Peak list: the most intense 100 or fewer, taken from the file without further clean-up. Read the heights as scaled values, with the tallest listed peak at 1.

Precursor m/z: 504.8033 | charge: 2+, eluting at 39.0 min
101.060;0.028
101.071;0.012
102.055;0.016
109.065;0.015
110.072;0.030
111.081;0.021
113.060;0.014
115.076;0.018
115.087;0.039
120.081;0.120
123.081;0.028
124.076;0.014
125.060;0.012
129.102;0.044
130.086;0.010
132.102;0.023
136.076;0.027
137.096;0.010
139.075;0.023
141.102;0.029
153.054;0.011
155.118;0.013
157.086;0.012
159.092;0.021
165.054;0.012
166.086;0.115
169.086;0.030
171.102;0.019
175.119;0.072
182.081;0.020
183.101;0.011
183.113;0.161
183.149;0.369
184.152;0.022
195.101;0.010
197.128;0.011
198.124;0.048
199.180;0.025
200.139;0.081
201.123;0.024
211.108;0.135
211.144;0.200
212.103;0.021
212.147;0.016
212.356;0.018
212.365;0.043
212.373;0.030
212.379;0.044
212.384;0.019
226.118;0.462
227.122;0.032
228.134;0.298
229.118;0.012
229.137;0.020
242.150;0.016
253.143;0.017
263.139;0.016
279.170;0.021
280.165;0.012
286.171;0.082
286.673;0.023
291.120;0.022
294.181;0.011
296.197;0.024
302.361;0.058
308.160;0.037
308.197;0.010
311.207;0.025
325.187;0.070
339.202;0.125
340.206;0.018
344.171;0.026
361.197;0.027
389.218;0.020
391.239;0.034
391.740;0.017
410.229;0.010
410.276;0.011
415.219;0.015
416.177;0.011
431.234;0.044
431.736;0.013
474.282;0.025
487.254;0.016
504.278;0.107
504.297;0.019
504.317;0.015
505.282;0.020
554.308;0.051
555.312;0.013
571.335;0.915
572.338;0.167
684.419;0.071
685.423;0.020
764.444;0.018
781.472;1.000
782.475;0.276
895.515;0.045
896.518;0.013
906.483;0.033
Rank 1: INPLPLWR (99%)
Modified residues: none
Elemental formula: C49H77N13O10
Calculated monoisotopic mass: 1007.5916 Da
Precursor mass error: +0.4 ppm
Share of listed intensity explained: 63%
Cleavages seen: 7 of 7
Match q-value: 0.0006
Neutral mass: 1007.592 Da
Order taken from the database: none
Fragment annotation: 159.09 is imm(W); 175.12 is y1; 183.15 is int(PL-28); 184.15 is int(PL-28) isotope; 200.14 is a2; 211.11 is b2-17; 211.14 is int(PL); 212.10 is int(NP); 212.15 is int(PL) isotope; 228.13 is b2; 229.14 is b2 isotope; 286.17 is y4^2; 286.67 is y4^2 isotope; 308.16 is b3-17; 308.20 is int(PLP); 325.19 is b3; 344.17 is y2-17; 361.20 is y2; 391.24 is y6^2; 391.74 is y6^2 isotope; 474.28 is y3; 554.31 is y4-17; 555.31 is y4-17 isotope; 571.34 is y4; 572.34 is y4 isotope; 684.42 is y5; 685.42 is y5 isotope; 764.44 is y6-17; 781.47 is y6; 782.48 is y6 isotope; 895.52 is y7; 896.52 is y7 isotope

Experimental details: Organism of origin: Legionella pneumophila. Protease: trypsin. The instrument was Q Exactive, and the fragmentation method was HCD.